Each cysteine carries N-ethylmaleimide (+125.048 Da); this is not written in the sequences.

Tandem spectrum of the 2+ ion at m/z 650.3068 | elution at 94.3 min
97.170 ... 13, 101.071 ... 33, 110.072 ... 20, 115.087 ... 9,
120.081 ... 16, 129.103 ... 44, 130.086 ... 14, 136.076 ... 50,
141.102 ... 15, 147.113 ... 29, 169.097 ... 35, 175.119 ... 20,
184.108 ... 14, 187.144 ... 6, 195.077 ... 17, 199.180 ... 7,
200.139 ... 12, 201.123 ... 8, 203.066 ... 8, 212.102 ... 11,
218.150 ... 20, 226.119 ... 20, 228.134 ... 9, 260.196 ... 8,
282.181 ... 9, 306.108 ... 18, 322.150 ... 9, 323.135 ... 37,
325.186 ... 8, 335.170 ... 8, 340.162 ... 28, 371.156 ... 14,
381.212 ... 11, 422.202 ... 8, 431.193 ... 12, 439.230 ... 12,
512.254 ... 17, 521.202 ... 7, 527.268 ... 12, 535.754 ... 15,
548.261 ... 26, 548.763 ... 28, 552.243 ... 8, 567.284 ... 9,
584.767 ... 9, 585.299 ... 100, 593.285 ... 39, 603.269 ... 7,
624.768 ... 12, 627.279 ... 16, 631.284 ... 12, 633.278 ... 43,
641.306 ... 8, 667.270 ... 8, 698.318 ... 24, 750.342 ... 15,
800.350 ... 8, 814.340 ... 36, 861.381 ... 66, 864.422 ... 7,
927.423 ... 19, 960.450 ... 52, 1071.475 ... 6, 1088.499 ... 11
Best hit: NPQVYADMYAK
How sure: high, 99%
Elemental formula: C58H86N14O18S
Theoretical neutral mass: 1298.5965 Da
Share of listed intensity explained: 54%
Bonds covered: 10 of 10
Taxon: Drosophila melanogaster
Precursor neutral mass: 1298.599 Da
Residues whose order the peaks leave open: none
Identified fragments:
immonium Q	101.071
y1-H2O	129.103
y1-NH3	130.086
immonium Y	136.076
y1	147.113
a2	184.108
b2-NH3	195.077
y2-H2O	200.139
y2-NH3	201.123
b2	212.102
y2	218.150
internal PQ	226.119
internal QV	228.134
b3-H2O	322.150
b3-NH3	323.135
internal PQV	325.186
b3	340.162
y3	381.212
b4-NH3	422.202
y7++	431.193
b4	439.230
y4	512.254
y9-H2O++	535.754
y10-NH3++	584.767
y10++	593.285
y5	627.279
precursor-H2O++	641.306
y6	698.318
y7	861.381
y8	960.450
y9-NH3	1071.475
y9	1088.499
Another precursor seems to contribute: SDPAIFDM[Oxidation]TER/2 at m/z 649.29, with y1 175.119, b2 203.066, b4 371.156, y4 552.243, y5 667.270, y6 814.340, y7 927.423

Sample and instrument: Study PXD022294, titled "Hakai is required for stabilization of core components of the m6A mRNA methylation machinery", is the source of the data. Sample organism: Drosophila melanogaster. Recorded for this sample: strain: S2R+; material: cells; genotype: control knockdown (lacZ dsRNA). Peptides were produced with trypsin as the protease. Run on Q Exactive Plus, fragmented with HCD.